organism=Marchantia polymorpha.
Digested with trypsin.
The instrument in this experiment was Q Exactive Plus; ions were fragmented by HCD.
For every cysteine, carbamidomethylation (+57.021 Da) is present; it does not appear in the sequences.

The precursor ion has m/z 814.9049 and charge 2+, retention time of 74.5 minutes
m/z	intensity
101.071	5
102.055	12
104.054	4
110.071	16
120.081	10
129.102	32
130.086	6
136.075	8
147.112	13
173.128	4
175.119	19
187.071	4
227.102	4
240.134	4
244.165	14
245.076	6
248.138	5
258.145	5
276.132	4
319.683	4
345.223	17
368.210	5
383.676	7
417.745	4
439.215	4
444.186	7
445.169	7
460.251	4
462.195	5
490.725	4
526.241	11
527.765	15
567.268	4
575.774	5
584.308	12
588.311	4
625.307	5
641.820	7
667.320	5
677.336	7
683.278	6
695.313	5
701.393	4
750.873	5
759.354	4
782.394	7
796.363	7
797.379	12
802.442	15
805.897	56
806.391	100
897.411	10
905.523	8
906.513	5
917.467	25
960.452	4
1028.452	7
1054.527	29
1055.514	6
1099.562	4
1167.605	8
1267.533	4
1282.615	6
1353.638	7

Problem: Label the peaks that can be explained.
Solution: 175.12 = y1 +R; 345.22 = y3 +AV; 460.25 = y4 +D; 588.31 = y5 +Q; 701.39 = y6 +L; 802.44 = y7 +T; 917.47 = y8 +D; 1054.53 = y9 +H; 527.77 = y9 2+; 1167.61 = y10 +L; 584.31 = y10 2+; 1282.62 = y11 +D; 641.82 = y11 2+; 677.34 = y12 2+ +A; 750.87 = y13 2+ +F; 276.13 = b2 +QF; 462.20 = b4 +AD; 444.19 = b4-H2O; 445.17 = b4-NH3; 695.31 = b6-NH3; 101.07 = a1; 248.14 = a2; 805.90 = parent-H2O 2+; 806.39 = parent-NH3 2+; 187.07 = internal AD; 110.07 = imm. H; 120.08 = imm. F

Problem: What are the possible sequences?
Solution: QFADLHDTLQDAVR
Conf.: very high

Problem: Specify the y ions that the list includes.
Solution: y1, y3, y4, y5, y6, y7, y8, y9, y10, y11, y12 and y13.

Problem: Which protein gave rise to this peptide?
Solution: Uncharacterized protein (MARPO_0112s0050, A0A2R6WC40), residues 179 to 192.

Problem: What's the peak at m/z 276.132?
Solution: That's b2 at m/z 276.132, in other words the first 2 residues (QF), charge 1+.